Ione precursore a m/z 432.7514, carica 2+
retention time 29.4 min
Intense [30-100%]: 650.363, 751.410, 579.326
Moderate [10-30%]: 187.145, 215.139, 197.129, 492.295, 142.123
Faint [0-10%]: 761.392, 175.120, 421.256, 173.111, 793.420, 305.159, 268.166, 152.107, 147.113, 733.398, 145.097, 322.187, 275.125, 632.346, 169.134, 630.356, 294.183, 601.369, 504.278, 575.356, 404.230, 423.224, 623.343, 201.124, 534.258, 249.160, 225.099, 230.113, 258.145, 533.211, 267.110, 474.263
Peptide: LTASAVFR
Posterior probability: 99%
Other contenders: nothing close
Chemical formula: C39H65N11O11; Theoretical neutral mass: 863.4865 Da; Neutral mass: 863.488 Da; Cleavage: one end was not made by the enzyme
Interpreted peaks:
175.120	y1
187.145	a2
197.129	b2-18
215.139	b2
230.113	internal-ASA
258.145	internal-SAV
268.166	b3-18
305.159	y2-17
322.187	y2
404.230	y3-17
421.256	y3
492.295	y4
579.326	y5
632.346	y6-18
650.363	y6
733.398	y7-18
751.410	y7

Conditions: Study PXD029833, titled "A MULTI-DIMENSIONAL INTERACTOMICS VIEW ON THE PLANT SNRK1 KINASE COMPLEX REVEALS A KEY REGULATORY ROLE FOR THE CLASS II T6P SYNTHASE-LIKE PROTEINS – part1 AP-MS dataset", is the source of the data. The sample was taken from Arabidopsis thaliana. Digested with trypsin.